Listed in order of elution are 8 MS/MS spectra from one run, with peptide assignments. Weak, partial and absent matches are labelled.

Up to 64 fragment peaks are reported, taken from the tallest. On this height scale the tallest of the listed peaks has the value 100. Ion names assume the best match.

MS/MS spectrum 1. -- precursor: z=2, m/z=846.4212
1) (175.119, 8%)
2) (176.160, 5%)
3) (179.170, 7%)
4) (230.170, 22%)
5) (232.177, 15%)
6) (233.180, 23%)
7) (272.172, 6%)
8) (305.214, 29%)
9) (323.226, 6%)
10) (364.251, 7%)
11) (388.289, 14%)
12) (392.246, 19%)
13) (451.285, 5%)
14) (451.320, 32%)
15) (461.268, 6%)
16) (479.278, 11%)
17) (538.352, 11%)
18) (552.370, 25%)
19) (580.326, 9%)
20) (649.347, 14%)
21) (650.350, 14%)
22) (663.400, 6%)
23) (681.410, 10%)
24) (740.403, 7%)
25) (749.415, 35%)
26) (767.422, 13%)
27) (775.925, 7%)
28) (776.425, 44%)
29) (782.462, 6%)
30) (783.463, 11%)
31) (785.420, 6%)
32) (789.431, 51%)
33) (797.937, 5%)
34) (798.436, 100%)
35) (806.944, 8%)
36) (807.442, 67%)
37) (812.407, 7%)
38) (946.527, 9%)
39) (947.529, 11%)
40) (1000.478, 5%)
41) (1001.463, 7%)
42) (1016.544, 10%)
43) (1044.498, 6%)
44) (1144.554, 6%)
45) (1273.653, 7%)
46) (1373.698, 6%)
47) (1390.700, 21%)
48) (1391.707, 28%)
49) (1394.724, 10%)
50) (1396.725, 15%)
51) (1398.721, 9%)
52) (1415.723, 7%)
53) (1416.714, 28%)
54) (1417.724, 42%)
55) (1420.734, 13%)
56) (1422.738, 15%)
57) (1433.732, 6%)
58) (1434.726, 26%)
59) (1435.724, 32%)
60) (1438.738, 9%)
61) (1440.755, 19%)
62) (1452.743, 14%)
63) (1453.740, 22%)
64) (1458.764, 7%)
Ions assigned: y1 at 451.32, y2 at 552.37, y3 at 681.41, y4 at 782.46, b1 at 392.25, b2 at 479.28, b3 at 580.33, y3-H2O at 663.40, b2-H2O at 461.27, b4-H3PO4 at 649.35, b5-H3PO4 at 812.41, a1 at 364.25, a2 at 451.29, intact tag at 305.21
Peptide: [TMTpro]-SSTS[Phospho]YTETK[TMTpro]
Posterior probability: 0.85
Modifications: a TMTpro tag on the N-terminus, phosphorylation on S4 and a TMTpro tag on K9
Intensity explained: 18%
Cleavages seen: 7 of 8
Protein's organism: Homo sapiens

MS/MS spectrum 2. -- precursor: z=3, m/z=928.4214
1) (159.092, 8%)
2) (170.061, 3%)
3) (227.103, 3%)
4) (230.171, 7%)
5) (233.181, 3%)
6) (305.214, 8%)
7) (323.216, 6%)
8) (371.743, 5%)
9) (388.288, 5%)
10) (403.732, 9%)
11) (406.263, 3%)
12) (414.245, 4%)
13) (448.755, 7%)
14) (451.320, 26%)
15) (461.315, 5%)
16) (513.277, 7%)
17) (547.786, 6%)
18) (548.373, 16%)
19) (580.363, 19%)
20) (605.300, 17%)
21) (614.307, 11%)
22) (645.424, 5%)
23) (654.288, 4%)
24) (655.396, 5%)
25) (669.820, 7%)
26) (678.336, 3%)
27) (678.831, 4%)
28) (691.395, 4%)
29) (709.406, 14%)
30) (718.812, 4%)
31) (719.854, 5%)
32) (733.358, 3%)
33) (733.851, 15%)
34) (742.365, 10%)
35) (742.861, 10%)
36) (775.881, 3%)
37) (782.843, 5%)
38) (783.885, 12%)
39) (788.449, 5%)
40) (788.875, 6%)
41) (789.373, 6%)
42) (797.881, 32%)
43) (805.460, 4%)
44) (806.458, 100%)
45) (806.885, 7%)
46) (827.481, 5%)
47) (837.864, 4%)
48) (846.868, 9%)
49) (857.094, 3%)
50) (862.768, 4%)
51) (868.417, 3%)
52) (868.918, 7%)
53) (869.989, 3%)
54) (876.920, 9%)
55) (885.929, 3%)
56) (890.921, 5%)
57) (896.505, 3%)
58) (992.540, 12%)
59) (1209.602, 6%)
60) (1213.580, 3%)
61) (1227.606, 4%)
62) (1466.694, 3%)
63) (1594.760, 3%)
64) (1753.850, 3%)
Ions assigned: y1 at 451.32, y2 at 580.36, y3 at 709.41, y4 at 806.46, y4++ at 403.73, y5 at 992.54, b1 at 461.32, b3 at 655.40, b5 at 827.48, b5++ at 414.25, y3-H2O at 691.40, y4-H2O at 788.45, b6-H3PO4 at 896.51, b6-H3PO4++ at 448.76, b7-H3PO4++ at 513.28, b9-H3PO4++ at 654.29, b10-H3PO4++ at 718.81, b11-H3PO4++ at 782.84, b12-H3PO4++ at 846.87, int. PE at 227.10, W immonium at 159.09, intact tag at 305.21
Peptide: [TMTpro]-RGHTAS[Phospho]ES[Phospho]DEQQWPEEK[TMTpro] as its M+1 isotope
Posterior probability: 0.99
Modifications: a TMTpro tag on the N-terminus, phosphorylation on S6, phosphorylation on S8 and a TMTpro tag on K17
Intensity explained: 49%
Cleavages seen: 8 of 16
Protein's organism: Homo sapiens

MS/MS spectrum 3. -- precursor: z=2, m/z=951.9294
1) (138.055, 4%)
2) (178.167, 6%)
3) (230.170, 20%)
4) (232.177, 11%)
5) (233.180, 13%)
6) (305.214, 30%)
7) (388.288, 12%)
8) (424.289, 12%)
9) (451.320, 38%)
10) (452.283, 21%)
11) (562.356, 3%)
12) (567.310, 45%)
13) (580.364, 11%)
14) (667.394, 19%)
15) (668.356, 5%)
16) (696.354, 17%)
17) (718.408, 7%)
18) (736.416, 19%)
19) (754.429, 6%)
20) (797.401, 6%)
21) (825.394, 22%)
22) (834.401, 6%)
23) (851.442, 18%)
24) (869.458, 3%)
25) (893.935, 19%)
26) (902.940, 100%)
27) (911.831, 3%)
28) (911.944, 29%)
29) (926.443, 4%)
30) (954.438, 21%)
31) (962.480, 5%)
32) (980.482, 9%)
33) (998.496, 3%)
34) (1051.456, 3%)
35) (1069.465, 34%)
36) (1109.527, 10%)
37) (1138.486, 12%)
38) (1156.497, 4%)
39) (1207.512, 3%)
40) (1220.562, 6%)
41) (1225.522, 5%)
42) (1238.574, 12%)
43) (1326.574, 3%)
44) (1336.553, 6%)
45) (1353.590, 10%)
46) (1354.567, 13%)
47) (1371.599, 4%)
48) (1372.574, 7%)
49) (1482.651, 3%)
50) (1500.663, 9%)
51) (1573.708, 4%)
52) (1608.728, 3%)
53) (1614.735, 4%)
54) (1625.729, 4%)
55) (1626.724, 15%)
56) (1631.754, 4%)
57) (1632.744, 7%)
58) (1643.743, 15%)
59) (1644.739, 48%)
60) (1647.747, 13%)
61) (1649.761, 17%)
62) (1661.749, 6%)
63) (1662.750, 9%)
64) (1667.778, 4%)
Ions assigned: y1 at 451.32, y2 at 580.36, y3 at 667.39, y4 at 834.40, y7 at 1207.51, y8 at 1336.55, b1 at 452.28, b2 at 567.31, b3 at 696.35, b4 at 825.39, b5 at 954.44, b6 at 1069.47, y2-H2O at 562.36, y4-H3PO4 at 736.42, y5-H3PO4 at 851.44, y6-H3PO4 at 980.48, y7-H3PO4 at 1109.53, y8-H3PO4 at 1238.57, y9-H3PO4 at 1353.59, b6-H2O at 1051.46, b7-H3PO4 at 1138.49, b8-H3PO4 at 1225.52, b9-H3PO4 at 1354.57, a1 at 424.29, a3 at 668.36, a4 at 797.40, a5 at 926.44, p-H3PO4++ at 902.94, intact tag at 305.21
Peptide: [TMTpro]-FDEEEDS[Phospho]SEK[TMTpro]
Posterior probability: 0.85
Lower-ranked matches: [TMTpro]-FDEEEDSS[Phospho]EK[TMTpro] [0.10]
Modifications: a TMTpro tag on the N-terminus, phosphorylation on S7 and a TMTpro tag on K10
Intensity explained: 61%
Cleavages seen: 9 of 9
Protein's organism: Homo sapiens

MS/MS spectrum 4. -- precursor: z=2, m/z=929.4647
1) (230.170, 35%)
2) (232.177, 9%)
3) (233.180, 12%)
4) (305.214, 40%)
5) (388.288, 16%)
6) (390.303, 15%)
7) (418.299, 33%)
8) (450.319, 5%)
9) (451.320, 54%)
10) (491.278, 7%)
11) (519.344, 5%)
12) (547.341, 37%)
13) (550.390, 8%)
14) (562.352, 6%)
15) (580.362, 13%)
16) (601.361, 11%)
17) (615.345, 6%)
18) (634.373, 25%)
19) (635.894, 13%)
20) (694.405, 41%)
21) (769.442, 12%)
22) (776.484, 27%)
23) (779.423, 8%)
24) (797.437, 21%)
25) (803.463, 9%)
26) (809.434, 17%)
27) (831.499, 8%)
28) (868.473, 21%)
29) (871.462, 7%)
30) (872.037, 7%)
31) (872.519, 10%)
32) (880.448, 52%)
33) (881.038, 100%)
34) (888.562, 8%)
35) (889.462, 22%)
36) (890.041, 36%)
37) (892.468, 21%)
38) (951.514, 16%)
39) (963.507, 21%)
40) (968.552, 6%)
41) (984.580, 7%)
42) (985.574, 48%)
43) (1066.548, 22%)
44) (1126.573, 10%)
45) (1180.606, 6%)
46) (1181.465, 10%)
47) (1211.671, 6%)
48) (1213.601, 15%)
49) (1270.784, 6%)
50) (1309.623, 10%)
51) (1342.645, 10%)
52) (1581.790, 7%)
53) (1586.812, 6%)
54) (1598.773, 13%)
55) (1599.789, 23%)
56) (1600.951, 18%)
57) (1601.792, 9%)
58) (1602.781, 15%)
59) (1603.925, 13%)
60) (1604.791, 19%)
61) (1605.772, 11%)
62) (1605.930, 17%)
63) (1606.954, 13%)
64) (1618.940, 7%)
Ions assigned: y1 at 451.32, y2 at 580.36, y3 at 694.41, y4 at 809.43, b1 at 418.30, b2 at 547.34, b3 at 634.37, b4 at 797.44, b5 at 868.47, y2-H2O at 562.35, y5-H3PO4 at 892.47, y6-H3PO4 at 963.51, y7-H3PO4 at 1126.57, y8-H3PO4 at 1213.60, y9-H3PO4 at 1342.65, b4-H2O at 779.42, b6-H3PO4 at 951.51, b7-H3PO4 at 1066.55, b9-H3PO4 at 1309.62, a1 at 390.30, a2 at 519.34, a4 at 769.44, intact tag at 305.21
Peptide: [TMTpro]-LESYAT[Phospho]DNEK[TMTpro]
Posterior probability: 0.99
Modifications: a TMTpro tag on the N-terminus, phosphorylation on T6 and a TMTpro tag on K10
Intensity explained: 41%
Cleavages seen: 9 of 9
Protein's organism: Homo sapiens

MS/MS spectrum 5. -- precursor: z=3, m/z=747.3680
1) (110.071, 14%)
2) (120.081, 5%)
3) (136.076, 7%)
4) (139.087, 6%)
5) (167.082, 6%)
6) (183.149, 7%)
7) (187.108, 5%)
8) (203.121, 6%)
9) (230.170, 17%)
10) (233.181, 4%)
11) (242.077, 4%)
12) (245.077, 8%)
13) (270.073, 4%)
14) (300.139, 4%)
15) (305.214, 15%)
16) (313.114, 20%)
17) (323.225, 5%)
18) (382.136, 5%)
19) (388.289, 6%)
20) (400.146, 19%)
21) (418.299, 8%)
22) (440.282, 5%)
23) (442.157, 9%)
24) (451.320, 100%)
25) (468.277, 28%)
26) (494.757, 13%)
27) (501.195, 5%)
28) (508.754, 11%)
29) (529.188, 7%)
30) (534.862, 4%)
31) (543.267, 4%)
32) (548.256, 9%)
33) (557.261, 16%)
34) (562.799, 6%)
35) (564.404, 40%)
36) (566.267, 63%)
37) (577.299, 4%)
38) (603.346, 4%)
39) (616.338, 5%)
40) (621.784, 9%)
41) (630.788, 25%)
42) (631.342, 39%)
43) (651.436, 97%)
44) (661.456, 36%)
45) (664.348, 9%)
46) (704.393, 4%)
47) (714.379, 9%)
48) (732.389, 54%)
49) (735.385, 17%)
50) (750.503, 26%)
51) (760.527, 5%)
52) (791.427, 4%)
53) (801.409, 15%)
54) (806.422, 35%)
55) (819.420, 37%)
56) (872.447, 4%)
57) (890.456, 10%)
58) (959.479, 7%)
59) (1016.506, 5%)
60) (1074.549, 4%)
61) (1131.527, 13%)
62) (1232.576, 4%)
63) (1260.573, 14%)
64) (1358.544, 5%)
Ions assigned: y1 at 451.32, y2 at 564.40, y3 at 651.44, y4 at 750.50, b1 at 468.28, b2 at 631.34, b3 at 732.39, b4 at 819.42, b5 at 890.46, b9 at 1358.54, b4-H2O at 801.41, b5-H2O at 872.45, b6-H3PO4 at 959.48, b7-H3PO4 at 1016.51, b8-H3PO4 at 1131.53, b9-H3PO4 at 1260.57, a1 at 440.28, a2 at 603.35, a3 at 704.39, a4 at 791.43, p-H3PO4+++ at 714.38, int. VS at 187.11, int. DE at 245.08, Y immonium at 136.08, intact tag at 305.21
Peptide: [TMTpro]-YYTSAS[Phospho]GDEMVSLK[TMTpro] as its M+1 isotope
Posterior probability: 0.99
Modifications: a TMTpro tag on the N-terminus, phosphorylation on S6 and a TMTpro tag on K14
Intensity explained: 56%
Cleavages seen: 10 of 13
Protein's organism: Homo sapiens

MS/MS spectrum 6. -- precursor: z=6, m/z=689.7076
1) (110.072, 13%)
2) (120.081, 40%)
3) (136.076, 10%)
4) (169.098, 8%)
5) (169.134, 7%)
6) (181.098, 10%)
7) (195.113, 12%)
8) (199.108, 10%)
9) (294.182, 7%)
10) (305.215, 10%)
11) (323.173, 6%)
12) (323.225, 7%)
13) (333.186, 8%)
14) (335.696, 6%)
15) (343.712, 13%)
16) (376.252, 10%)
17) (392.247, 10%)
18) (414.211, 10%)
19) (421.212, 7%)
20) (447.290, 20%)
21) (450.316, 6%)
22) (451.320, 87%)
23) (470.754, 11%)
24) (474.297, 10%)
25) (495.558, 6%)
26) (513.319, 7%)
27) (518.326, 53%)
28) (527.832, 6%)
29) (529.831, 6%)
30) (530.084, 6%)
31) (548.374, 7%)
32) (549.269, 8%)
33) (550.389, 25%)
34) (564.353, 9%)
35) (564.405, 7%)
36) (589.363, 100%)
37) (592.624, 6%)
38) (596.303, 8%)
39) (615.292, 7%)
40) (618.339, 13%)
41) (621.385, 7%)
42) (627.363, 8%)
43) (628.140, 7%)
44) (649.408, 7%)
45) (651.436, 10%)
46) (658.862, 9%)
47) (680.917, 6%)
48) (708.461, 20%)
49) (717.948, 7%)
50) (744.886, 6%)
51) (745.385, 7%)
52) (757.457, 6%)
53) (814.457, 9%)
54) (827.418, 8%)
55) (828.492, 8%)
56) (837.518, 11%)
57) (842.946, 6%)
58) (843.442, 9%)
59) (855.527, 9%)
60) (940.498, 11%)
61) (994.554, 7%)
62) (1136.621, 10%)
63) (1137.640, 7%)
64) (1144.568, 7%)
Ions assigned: y1 at 451.32, y2 at 550.39, y3 at 651.44, y4 at 708.46, y5 at 855.53, b1 at 376.25, b2 at 447.29, b3 at 518.33, b4 at 589.36, b6 at 757.46, b7 at 828.49, y5-H2O at 837.52, int. AP at 169.10, int. PT-H2O at 181.10, int. PP at 195.11, int. PT at 199.11, int. PVP at 294.18, int. PPQ at 323.17, int. PPPE at 421.21, int. PPPEGA at 549.27, int. PGVHNL at 618.34, H immonium at 110.07, F immonium at 120.08, intact tag at 305.22
Peptide: [TMTpro]-AAAAPAATTAT[Phospho]PPPEGAPPQPGVHNLPVPTLFGTVK[TMTpro] as its M+1 isotope
Posterior probability: 0.30
Lower-ranked matches: [TMTpro]-AAAAPAATTATPPPEGAPPQPGVHNLPVPT[Phospho]LFGTVK[TMTpro] as its M+1 isotope [0.25]; [TMTpro]-AAAAPAAT[Phospho]TATPPPEGAPPQPGVHNLPVPTLFGTVK[TMTpro] as its M+1 isotope [0.15]; [TMTpro]-AAAAPAATT[Phospho]ATPPPEGAPPQPGVHNLPVPTLFGTVK[TMTpro] as its M+1 isotope [0.10]

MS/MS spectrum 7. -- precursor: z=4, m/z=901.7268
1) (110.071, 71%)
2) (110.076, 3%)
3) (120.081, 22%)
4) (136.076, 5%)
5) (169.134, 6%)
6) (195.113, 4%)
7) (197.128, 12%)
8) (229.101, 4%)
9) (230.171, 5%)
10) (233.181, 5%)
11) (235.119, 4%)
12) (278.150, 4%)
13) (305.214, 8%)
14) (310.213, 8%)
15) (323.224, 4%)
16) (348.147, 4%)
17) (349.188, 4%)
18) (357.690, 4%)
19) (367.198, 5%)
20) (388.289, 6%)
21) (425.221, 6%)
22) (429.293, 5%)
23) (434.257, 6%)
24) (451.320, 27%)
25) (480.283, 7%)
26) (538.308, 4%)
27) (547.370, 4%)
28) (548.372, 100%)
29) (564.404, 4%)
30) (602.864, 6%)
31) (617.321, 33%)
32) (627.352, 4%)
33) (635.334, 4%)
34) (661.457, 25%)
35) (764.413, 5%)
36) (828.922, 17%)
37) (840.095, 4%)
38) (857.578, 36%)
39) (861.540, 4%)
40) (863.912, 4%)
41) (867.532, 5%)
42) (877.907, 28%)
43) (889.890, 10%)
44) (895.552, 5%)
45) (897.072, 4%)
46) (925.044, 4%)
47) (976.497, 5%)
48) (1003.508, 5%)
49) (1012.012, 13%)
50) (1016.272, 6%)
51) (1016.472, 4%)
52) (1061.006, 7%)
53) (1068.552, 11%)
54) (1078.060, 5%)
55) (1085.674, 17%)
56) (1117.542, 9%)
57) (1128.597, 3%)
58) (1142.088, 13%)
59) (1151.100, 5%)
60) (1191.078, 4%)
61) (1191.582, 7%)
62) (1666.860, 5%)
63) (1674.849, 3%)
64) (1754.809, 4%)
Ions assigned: y1 at 451.32, y2 at 548.37, y3 at 661.46, y5 at 857.58, y5++ at 429.29, y7 at 1085.67, y14++ at 925.04, b1 at 434.26, b13 at 1754.81, b13++ at 877.91, b17++ at 1061.01, b18++ at 1117.54, b19++ at 1191.08, b3-H3PO4 at 617.32, b7-H3PO4 at 1003.51, b13-H3PO4++ at 828.92, b16-H3PO4++ at 976.50, b16-H2O++ at 1016.47, b17-H3PO4++ at 1012.01, b18-H3PO4++ at 1068.55, b19-H3PO4++ at 1142.09, int. VP-CO at 169.13, int. PP at 195.11, int. VP at 197.13, int. PM at 229.10, int. HP at 235.12, int. PVL at 310.21, int. PPTA at 367.20, int. PMPV at 425.22, int. PPTAL at 480.28, int. PMPVL at 538.31, int. PPTALF at 627.35, H immonium at 110.07, F immonium at 120.08, intact tag at 305.21, b19++ isotope at 1191.58
Peptide: [TMTpro]-ENS[Phospho]PAAFPDREGVPPTALFHPMPVLPK[TMTpro] as its M+1 isotope
Posterior probability: 0.99
Modifications: a TMTpro tag on the N-terminus, phosphorylation on S3 and a TMTpro tag on K27
Intensity explained: 81%
Cleavages seen: 10 of 26
Protein's organism: Homo sapiens

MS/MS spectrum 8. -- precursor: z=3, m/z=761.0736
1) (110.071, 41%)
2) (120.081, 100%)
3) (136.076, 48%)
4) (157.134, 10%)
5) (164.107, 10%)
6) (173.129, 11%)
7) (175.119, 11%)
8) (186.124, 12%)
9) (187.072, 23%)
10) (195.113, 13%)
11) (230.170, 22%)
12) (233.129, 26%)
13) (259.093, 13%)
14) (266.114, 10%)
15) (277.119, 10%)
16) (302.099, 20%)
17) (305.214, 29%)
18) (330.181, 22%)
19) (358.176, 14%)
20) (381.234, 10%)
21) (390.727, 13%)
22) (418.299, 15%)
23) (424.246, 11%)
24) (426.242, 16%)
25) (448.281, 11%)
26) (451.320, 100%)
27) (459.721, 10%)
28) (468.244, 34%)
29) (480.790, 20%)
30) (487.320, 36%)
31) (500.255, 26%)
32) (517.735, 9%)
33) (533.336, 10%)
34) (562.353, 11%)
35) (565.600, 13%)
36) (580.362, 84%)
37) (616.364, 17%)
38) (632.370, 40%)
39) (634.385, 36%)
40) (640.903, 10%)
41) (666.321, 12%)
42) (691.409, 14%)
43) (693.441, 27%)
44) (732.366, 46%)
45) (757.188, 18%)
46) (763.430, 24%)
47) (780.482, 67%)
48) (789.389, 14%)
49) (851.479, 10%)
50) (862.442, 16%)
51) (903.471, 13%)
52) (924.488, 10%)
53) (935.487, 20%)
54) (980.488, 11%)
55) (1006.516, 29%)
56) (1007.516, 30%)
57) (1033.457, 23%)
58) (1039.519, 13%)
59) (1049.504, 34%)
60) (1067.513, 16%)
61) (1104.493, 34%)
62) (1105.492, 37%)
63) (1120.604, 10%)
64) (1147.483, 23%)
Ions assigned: y1 at 451.32, y2 at 580.36, y3 at 693.44, y4 at 780.48, b3 at 732.37, b4 at 789.39, b6 at 1033.46, b7 at 1104.49, y2-H2O at 562.35, y9-NH3++ at 616.36, b2-H3PO4 at 487.32, b3-H3PO4 at 634.39, b4-H3PO4 at 691.41, b6-H3PO4 at 935.49, b7-H3PO4 at 1006.52, int. GE at 187.07, int. GED at 302.10, F immonium at 120.08, intact tag at 305.21, b7-H3PO4 isotope at 1007.52, b7 isotope at 1105.49
Peptide: [TMTpro]-S[Phospho]IFGEDALANVSIEK[TMTpro]
Posterior probability: 0.98
Modifications: a TMTpro tag on the N-terminus, phosphorylation on S1 and a TMTpro tag on K15
Intensity explained: 52%
Cleavages seen: 8 of 14
Protein's organism: Homo sapiens

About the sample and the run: Organism(s): Homo sapiens. The study asks how 3D spheroid culture, which mimics malignant peritoneal effusion, changes the proteome and phosphoproteome of high grade endometrial carcinoma cells, and whether the kinase MAPK14 (p38a) is needed for these changes. Wild type and MAPK14 knockout HEC-50B cells were grown as 2D monolayers or 3D spheroids for 12 days in biological triplicate, then TMTpro 16plex labelled and pooled. These runs are the phosphopeptide-enriched fractions of the pooled plex. CSK lysis, reduction/alkylation, LysC/trypsin digestion, TMTpro 16plex labelling, pooling, high pH reversed-phase fractionation, Fe-NTA phosphopeptide enrichment; nanoLC on Aurora C18, 100 min gradient, Orbitrap Exploris 480 turboTMTpro, HCD. Sample details: strain: HEC-50B; material: cells; time: 12 days culture; extract: phosphopeptides (Fe-NTA enrichment); mixed conditions: wild type and MAPK14 knockout, 2D monolayer and 3D spheroid; fraction: 4. Proteins were subjected to digestion with trypsin. MS instrument: Orbitrap Exploris 480 | fragmentation: HCD.